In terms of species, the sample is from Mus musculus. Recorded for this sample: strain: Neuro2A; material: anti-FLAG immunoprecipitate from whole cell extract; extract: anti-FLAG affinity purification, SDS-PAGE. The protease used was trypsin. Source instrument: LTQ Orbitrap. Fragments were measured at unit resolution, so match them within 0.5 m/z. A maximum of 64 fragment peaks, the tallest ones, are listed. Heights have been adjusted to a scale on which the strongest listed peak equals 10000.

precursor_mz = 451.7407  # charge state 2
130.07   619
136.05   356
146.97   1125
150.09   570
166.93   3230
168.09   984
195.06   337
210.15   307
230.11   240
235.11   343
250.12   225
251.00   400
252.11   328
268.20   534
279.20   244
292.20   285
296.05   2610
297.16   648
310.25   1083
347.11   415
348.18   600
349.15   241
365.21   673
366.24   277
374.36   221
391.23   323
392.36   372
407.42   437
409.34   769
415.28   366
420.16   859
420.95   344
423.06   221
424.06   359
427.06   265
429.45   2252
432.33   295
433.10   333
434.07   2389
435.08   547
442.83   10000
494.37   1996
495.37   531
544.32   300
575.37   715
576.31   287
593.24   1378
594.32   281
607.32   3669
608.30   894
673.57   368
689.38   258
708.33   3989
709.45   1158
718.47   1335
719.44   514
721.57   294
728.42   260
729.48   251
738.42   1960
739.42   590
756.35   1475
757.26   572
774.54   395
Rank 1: (+57.02)-HTLPSYK
Match confidence: 90%
Alternatives: none
Precursor mass error: +1.2 ppm
Bonds covered: 5 of 6
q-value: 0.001
Source protein: PDZ domain-containing protein 8 (Pdzd8, B9EJ80)
Protein's organism: Mus musculus
Order taken from the database: P4-S5
Identified fragments:
130.07  y1-NH3
136.05  immonium Y
146.97  y1
166.93  a1
195.06  b1
268.20  a2
292.20  y2-H2O
296.05  b2
310.25  y2
391.23  b3-H2O
409.34  b3
442.83  precursor-H2O^2+
494.37  y4
495.37  y4 isotope
593.24  b5
594.32  b5 isotope
607.32  y5
608.30  y5 isotope
708.33  y6
709.45  y6 isotope
738.42  b6-H2O
739.42  b6-H2O isotope
756.35  b6
757.26  b6 isotope